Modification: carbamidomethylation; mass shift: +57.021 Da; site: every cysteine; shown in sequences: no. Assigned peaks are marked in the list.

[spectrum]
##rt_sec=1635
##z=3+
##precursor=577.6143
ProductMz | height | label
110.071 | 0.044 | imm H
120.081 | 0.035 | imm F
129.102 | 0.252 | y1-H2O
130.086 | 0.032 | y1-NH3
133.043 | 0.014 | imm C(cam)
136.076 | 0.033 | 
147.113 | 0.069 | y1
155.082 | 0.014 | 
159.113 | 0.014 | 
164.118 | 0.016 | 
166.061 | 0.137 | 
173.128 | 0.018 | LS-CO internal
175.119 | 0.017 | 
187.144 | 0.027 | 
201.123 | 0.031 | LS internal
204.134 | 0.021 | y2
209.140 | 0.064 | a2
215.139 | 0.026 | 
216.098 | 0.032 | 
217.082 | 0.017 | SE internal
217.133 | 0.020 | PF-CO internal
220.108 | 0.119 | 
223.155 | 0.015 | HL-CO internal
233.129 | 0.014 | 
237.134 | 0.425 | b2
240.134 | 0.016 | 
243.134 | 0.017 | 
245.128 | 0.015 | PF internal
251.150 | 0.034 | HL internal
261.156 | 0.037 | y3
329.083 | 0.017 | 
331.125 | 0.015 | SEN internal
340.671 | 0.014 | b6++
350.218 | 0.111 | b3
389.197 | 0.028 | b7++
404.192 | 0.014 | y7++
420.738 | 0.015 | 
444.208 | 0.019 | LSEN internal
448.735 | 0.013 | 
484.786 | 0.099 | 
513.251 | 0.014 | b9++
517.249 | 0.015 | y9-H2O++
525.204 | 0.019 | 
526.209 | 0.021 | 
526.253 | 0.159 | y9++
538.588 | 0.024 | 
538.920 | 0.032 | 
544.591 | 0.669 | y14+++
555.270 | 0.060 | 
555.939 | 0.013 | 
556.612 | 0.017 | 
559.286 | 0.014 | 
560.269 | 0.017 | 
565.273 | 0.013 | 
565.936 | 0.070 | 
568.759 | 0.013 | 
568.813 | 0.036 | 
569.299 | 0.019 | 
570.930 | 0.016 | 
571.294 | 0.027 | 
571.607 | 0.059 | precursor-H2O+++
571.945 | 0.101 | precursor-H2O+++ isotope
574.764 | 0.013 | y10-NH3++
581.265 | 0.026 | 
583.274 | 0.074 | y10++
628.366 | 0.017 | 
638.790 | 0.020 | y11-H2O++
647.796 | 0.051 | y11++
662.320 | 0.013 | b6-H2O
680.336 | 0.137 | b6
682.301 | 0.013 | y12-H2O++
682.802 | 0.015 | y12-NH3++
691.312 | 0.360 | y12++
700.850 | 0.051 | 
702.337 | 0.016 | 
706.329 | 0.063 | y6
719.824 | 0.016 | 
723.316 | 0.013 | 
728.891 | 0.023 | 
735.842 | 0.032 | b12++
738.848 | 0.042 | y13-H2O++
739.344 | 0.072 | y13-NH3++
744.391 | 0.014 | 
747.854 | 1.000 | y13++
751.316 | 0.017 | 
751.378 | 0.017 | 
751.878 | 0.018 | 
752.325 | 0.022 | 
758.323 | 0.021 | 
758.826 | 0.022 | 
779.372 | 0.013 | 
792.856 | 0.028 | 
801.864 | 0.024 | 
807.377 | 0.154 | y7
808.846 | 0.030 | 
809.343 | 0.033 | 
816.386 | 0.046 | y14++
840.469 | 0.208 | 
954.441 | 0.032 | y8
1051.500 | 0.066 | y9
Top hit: VHLSENPFTCREGGK (0.99)
Modified residues: only the fixed ones
Elemental formula: C73H115N23O24S
Monoisotopic mass: 1729.8206 Da
Error: +0.3 ppm
Share of listed intensity explained: 73%
Order taken from the database: C10-E12

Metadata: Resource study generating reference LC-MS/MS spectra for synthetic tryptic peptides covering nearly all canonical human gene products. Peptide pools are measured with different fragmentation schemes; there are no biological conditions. Dissociation method: HCD. Source: synthetic peptides.